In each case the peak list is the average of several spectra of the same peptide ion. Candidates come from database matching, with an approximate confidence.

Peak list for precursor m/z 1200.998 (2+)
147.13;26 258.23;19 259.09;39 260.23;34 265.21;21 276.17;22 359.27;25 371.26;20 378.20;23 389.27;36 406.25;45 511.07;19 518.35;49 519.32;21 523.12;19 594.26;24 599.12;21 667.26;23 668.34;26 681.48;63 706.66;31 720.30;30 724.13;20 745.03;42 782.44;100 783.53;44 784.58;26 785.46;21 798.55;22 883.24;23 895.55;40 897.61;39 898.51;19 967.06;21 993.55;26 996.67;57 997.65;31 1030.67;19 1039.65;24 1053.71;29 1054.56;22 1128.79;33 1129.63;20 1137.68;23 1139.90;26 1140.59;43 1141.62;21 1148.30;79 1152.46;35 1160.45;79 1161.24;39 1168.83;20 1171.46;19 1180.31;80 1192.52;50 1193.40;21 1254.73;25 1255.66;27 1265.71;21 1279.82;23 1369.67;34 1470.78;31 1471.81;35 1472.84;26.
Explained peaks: 147.13 (y1), 389.27 (y3), 518.35 (y4), 681.48 (y5), 782.44 (y6), 895.55 (y7), 996.67 (y8), 1053.71 (y9), 1140.59 (y10), 1255.66 (y11), 1471.81 (y13), 276.17 (b2), 371.26 (y3-H2O), 258.23 (b2-H2O), 259.09 (b2-NH3), 406.25 (b3-NH3), 667.26 (b5-NH3), 519.32 (y4 isotope), 783.53 (y6 isotope), 997.65 (y8 isotope), 1054.56 (y9 isotope), 1141.62 (y10 isotope), 1472.84 (y13 isotope)
Best hit: QM(+15.99)FM(+15.99)NMDTDN(+0.98)SGTITYEELK, probability 0.75; else QM(+15.99)FMNM(+15.99)DTDN(+0.98)SGTITYEELK, probability 0.20
The site of the modification is ambiguous.
Taxon: Zea mays

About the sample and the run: Sample species: Zea mays. Peptide fragmentation: HCD. MS2 resolution: low (0.5 m/z tolerance).